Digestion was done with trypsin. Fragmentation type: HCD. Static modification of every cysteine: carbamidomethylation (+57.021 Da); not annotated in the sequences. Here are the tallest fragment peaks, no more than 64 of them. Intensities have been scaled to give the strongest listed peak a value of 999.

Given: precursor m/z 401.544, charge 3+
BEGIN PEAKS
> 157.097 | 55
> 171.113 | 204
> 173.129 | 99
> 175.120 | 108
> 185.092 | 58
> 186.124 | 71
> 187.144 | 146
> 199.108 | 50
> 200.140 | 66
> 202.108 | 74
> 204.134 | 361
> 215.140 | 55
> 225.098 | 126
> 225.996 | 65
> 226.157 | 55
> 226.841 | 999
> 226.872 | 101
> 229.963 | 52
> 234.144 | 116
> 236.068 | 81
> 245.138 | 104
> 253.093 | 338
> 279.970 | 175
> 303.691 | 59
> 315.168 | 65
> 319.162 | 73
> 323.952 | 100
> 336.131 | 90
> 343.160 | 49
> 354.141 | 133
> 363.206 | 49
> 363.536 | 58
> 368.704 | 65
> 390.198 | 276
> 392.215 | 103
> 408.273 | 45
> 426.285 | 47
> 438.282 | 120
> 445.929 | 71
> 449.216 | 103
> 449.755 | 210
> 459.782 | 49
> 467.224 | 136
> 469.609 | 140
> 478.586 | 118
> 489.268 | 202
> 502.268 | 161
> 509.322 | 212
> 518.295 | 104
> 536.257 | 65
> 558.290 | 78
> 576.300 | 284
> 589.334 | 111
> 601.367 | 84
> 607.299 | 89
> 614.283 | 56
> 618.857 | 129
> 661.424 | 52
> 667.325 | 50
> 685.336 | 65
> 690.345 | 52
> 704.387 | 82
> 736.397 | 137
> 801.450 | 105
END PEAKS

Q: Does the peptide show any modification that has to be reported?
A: No, there is none to report.

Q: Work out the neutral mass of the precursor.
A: A neutral mass of 1201.610 Da follows from (m/z − 1.00728) × 3.

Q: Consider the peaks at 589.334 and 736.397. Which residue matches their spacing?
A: Gap of 147.063 observed, consistent with residue mass 147.068 for phenylalanine (F).

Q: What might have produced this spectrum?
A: DHTLFAKADGK (confident)

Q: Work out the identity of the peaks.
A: {"y2-H2O": 186.124, "y2": 204.134, "a2": 225.098, "b2": 253.093, "internal KAD": 315.168, "y3": 319.162, "b3-H2O": 336.131, "b3": 354.141, "y7++": 368.704, "y4": 390.198, "b4-H2O": 449.216, "b4": 467.224, "y5": 518.295, "y6": 589.334, "b6-H2O": 667.325, "b6": 685.336, "y7": 736.397}